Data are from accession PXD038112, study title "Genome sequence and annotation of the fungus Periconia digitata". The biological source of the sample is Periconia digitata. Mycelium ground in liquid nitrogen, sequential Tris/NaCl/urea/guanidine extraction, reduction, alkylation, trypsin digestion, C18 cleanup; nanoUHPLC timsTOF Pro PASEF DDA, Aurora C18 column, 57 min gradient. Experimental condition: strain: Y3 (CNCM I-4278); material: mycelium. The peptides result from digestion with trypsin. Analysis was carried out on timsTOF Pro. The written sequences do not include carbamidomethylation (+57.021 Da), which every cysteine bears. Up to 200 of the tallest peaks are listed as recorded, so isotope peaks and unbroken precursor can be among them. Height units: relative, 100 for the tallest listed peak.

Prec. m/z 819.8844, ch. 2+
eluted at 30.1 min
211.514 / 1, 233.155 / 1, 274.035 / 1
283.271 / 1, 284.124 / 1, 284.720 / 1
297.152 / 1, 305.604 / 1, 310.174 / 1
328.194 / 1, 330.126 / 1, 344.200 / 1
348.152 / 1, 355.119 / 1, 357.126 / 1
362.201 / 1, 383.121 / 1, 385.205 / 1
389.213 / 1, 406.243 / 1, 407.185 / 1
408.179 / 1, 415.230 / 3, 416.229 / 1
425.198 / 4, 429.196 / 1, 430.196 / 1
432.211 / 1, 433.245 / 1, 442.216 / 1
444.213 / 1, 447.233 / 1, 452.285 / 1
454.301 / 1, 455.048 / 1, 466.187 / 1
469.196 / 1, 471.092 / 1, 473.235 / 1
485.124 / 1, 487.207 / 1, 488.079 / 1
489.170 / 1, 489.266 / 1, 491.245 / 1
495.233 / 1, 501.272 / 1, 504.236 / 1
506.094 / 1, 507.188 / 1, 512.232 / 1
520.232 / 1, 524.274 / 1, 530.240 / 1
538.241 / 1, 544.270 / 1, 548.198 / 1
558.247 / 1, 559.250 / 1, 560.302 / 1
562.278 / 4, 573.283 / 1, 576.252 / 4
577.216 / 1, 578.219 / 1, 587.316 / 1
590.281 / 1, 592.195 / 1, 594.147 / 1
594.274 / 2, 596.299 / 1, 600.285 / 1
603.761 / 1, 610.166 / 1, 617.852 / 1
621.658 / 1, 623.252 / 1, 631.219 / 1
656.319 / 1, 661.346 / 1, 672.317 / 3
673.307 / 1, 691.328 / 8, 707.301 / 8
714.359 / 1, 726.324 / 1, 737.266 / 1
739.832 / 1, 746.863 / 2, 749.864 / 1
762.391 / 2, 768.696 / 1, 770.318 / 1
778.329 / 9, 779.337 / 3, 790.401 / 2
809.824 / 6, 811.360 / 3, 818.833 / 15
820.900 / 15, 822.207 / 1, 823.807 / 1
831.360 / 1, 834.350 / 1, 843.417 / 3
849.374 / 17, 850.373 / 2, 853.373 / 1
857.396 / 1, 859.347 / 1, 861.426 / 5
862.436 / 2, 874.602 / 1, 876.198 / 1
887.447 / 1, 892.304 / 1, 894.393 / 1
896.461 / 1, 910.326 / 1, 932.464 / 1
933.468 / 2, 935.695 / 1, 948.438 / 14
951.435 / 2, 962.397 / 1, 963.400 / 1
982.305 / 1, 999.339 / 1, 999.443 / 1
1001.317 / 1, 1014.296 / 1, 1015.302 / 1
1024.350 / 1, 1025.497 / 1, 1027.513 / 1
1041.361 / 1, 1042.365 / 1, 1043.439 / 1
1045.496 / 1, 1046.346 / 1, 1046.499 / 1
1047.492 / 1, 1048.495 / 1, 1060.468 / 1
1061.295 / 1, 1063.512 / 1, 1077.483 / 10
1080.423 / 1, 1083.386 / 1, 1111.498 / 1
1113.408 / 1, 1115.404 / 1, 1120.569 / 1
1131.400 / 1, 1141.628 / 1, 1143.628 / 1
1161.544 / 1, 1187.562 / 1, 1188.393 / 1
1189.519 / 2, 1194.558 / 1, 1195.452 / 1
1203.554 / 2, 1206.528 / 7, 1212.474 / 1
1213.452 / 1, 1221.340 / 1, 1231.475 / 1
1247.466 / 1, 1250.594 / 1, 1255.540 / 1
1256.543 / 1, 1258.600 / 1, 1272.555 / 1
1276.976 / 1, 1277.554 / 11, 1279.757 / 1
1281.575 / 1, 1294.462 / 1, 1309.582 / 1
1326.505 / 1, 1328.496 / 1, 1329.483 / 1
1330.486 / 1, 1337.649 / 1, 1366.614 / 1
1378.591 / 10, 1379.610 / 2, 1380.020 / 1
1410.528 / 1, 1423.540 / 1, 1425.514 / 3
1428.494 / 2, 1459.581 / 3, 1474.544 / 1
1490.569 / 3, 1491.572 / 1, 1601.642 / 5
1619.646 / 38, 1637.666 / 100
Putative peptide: FLTAEEVAAMENGEK
Confidence: 0.99
Not ruled out: none
Elemental formula: C70H111N17O26S
Precursor error: -3.9 ppm
Explained intensity: 32%
Bond coverage: 9 of 14
Protein match: Transcriptional activator HAP2 (PDIGIT_LOCUS4652, A0A9W4XH99)
Neutral mass: 1637.754 Da
Order not shown by the fragments: F1-L2, E11-K15
Assigned peaks:
* 849.374 = y8
* 948.438 = y9
* 1277.554 = y12
* 1077.483 = y10
* 1378.591 = y13
* 778.329 = y7
* 707.301 = y6
* 691.328 = b6
* 1206.528 = y11
* 861.426 = b8
* 425.198 = y8 2+
* 562.278 = b5
* 576.252 = y5
* 843.417 = b8-H2O
* 779.337 = y7 iso1
* 811.360 = precursor-NH3 2+
* 415.230 = b4-H2O
* 862.436 = b8 iso1
* 1189.519 = y11-NH3
* 790.401 = b7
* 850.373 = y8 iso1
* 433.245 = b4
* 544.270 = b5-H2O
* 673.307 = b6-H2O
* 362.201 = b3
* 429.196 = internal AEEV
* 344.200 = b3-H2O
* 831.360 = y8-H2O
* 1045.496 = b10-H2O
* 330.126 = internal AEE
* 530.240 = y10-H2O 2+
* 1060.468 = y10-NH3
* 603.761 = y11 2+
* 558.247 = y5-H2O
* 1063.512 = b10
* 932.464 = b9
* 1046.499 = b10-H2O iso1